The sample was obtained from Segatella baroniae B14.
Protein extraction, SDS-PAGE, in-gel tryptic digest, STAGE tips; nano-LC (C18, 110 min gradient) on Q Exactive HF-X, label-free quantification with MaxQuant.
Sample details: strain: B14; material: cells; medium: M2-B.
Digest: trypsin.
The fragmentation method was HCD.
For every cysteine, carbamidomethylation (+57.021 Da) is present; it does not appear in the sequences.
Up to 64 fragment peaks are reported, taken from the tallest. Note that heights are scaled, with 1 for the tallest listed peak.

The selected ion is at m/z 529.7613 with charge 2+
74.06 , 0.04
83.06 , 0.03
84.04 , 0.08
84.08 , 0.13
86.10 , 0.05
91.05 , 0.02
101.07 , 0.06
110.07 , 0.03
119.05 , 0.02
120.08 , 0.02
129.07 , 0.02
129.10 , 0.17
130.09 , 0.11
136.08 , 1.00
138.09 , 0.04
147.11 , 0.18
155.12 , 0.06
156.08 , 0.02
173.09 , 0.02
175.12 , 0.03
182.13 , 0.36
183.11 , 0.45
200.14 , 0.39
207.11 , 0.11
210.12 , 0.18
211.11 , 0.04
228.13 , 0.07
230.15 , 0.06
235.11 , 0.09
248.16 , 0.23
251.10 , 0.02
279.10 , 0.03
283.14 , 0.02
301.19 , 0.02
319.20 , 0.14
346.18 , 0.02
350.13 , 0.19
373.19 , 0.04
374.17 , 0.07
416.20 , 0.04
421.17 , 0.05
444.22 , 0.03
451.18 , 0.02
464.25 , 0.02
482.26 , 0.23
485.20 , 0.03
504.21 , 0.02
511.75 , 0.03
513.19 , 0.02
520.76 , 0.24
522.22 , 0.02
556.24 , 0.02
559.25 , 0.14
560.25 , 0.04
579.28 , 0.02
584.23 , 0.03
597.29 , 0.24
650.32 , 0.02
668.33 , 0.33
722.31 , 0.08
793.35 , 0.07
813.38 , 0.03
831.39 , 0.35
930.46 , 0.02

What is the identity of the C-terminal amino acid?
Lysine, K.

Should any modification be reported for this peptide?
Negative.

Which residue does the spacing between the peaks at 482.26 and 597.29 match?
Observed difference: 115.03. Matching residue: aspartate (D). Residue mass: 115.03.

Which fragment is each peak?
136.08 = Imm-Y, 200.14 = a2, 831.39 = y7, 668.33 = y6, 520.76 = prec-H2O(2+), 597.29 = y5, 248.16 = y2, 482.26 = y4, 350.13 = int(YAD), 147.11 = y1, 210.12 = b2-H2O, 129.10 = y1-H2O, 319.20 = y3, 559.25 = b5-H2O, 84.08 = Imm-K-NH3, 207.11 = int(YA-CO), 130.09 = y1-NH3, 235.11 = int(YA), 84.04 = Imm-Q-NH3, 722.31 = b6-H2O, 374.17 = b3-NH3, 228.13 = b2, 793.35 = b7-H2O, 230.15 = y2-H2O, 101.07 = a1, 421.17 = int(ADYA), 74.06 = Imm-T, 211.11 = b2-NH3, 373.19 = b3-H2O, 416.20 = y7(2+), 813.38 = y7-H2O, 279.10 = int(DY), 444.22 = b4-H2O, 650.32 = y6-H2O, 930.46 = y8, 451.18 = int(DYAT), 464.25 = y4-H2O, 173.09 = int(AT), 301.19 = y3-H2O, 251.10 = int(DY-CO), 579.28 = y5-H2O

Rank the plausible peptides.
QVYADYATK (prob. 99%)

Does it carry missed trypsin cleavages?
None.

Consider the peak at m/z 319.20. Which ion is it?
The peak at m/z 319.20 is the ion y3, which here means the last 3 residues (ATK), charge 1+.